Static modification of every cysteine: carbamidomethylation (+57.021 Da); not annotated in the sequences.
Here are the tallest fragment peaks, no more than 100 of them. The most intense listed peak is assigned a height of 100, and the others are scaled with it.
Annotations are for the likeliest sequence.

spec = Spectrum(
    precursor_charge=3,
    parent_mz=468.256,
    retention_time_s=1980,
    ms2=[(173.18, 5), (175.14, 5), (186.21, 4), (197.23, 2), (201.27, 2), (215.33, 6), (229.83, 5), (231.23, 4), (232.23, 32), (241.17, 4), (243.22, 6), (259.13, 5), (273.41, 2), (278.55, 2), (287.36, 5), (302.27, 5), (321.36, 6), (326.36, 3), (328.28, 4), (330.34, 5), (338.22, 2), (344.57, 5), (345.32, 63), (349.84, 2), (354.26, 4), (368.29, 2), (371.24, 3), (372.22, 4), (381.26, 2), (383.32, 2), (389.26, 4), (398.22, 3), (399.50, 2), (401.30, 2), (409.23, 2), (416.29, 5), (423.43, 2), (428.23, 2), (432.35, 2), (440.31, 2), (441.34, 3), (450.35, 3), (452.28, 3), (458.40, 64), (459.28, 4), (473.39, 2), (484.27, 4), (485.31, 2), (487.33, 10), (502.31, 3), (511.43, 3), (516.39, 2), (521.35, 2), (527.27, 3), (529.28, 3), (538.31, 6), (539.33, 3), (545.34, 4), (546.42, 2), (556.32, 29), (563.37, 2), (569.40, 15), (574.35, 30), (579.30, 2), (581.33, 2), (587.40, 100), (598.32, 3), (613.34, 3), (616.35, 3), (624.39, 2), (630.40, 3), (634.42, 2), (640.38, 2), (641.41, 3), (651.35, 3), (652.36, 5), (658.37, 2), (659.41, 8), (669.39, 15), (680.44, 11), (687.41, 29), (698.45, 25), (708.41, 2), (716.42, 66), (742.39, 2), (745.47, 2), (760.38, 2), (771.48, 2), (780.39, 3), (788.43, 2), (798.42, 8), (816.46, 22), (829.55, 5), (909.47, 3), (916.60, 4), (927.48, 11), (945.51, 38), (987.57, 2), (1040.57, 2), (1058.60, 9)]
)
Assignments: 175.14 y1 +R | 232.23 y2 +G | 345.32 y3 +L | 458.40 y4 +L | 587.40 y5 +E | 716.42 y6 +E | 829.55 y7 +L | 916.60 y8 +S | 987.57 y9 +A | 186.21 b2 +GK | 416.29 b4 +TE | 487.33 b5 +A | 574.35 b6 +S | 687.41 b7 +L | 816.46 b8 +E | 945.51 b9 +E | 1058.60 b10 +L | 328.28 y3-NH3 | 441.34 y4-NH3 | 569.40 y5-H2O | 698.45 y6-H2O | 398.22 b4-H2O | 556.32 b6-H2O | 669.39 b7-H2O | 798.42 b8-H2O | 927.48 b9-H2O | 1040.57 b10-H2O | 459.28 y4 13C
Matches:
* GKTEASLEELLGR (very strong)
Mods: none | Chemical formula: C59H103N17O22 | Calculated mass: 1401.7464 Da | Matched intensity: 73% | Cleavages seen: 10 of 12 | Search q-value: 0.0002 | Measured neutral mass: 1401.746 Da | Order not fixed by the main ion series: G1-K2, T3-E4

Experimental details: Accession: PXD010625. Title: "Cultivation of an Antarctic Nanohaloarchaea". Experimental condition: run type: fraction series; organism: Candidatus Nanohaloarchaeum antarcticus with Halorubrum lacusprofundi (enrichment co-culture); material: cells (whole cell protein extract); extract: SDS-PAGE gel slice, in-gel trypsin digest; fraction: gel slice 52-95 kDa. The proteins were cleaved with trypsin. The mass spectrometer used for acquisition was Orbitrap Fusion Lumos. Expect fragment mass errors of up to 0.5 m/z.